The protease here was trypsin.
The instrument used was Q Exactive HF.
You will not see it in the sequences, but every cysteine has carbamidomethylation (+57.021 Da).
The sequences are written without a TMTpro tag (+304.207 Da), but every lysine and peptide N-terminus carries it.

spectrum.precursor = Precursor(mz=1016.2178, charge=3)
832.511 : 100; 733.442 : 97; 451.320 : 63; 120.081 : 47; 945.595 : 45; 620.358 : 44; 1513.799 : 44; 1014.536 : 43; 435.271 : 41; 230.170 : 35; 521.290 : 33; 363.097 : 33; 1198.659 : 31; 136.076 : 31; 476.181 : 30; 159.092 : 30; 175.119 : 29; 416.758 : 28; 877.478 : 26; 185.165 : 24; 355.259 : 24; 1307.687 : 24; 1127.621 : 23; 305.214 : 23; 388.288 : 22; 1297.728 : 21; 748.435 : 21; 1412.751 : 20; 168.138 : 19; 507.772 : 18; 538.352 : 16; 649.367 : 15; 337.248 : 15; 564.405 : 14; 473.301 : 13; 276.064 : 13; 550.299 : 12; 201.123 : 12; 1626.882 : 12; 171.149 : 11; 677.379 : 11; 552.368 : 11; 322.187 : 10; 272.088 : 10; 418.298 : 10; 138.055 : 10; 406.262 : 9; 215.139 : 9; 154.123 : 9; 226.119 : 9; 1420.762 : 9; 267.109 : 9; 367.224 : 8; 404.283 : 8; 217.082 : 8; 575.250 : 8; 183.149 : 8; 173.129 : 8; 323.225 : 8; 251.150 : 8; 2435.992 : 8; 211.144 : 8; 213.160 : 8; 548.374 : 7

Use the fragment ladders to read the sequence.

At charge 3+, a precursor m/z of 1016.2178 gives a neutral mass of 3045.632 Da.

With water plus a proton (19.018) as the starting point, the y ladder from the C-terminus reads:
y1 175.119: +156.101 = R
y2 322.187: +147.068 = F
y3 435.271: +113.084 = L/I
y4 550.299: +115.028 = D
y5 649.367: +99.068 = V
y6 748.435: +99.068 = V
y7 877.478: +129.043 = E
y8 1014.536: +137.058 = H
y9 1127.621: +113.085 = L/I
y10 1198.659: +71.038 = A
y11 1297.728: +99.069 = V
y12 1412.751: +115.023 = D
y13 1513.799: +101.048 = T
y14 1626.882: +113.083 = L/I
What is left from the last y ion to MH+: 1419.76 = residues left unassigned

Stepping through the b ions from the N-terminus, beginning from a proton (1.007):
b1 406.262: +405.255 = T with the terminal +304.21
b2 521.290: +115.028 = D
b3 620.358: +99.068 = V
b4 733.442: +113.084 = L/I
b5 832.511: +99.069 = V
b6 945.595: +113.084 = L/I
b? 1307.687: +362.092 = residues left unassigned
b? 1420.762: +113.075 = L/I

The steps fix TDVLVL[362.092 Da]LLTDVALHEVVDLFR, where a mass stands for residues that they leave open. L is written for L/I.

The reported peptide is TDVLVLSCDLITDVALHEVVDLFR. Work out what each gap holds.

The gap of 362.092 is SC[Carbamidomethyl]D, calculated 362.090.
Total: 3045.638 Da calculated, 3045.632 Da from the precursor.

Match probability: 0.99
Explained peaks:
b5: 832.511
b4: 733.442
imm. F: 120.081
b6: 945.595
b3: 620.358
y13: 1513.799
y8: 1014.536
y3: 435.271
b2: 521.290
internal SCD: 363.097
y10: 1198.659
internal LSCD: 476.181
y1: 175.119
y7: 877.478
internal VL-CO: 185.165
b9: 1307.687
y9: 1127.621
tag ion: 305.214
y11: 1297.728
y6: 748.435
y12: 1412.751
y8^2+: 507.772
y5: 649.367
internal CD: 276.064
y4: 550.299
internal LS: 201.123
y14: 1626.882
y2: 322.187
b1: 406.262
internal IT: 215.139
b10: 1420.762
internal HE: 267.109
internal TD: 217.082
internal LS-CO: 173.129
internal LH: 251.150
internal VL: 213.160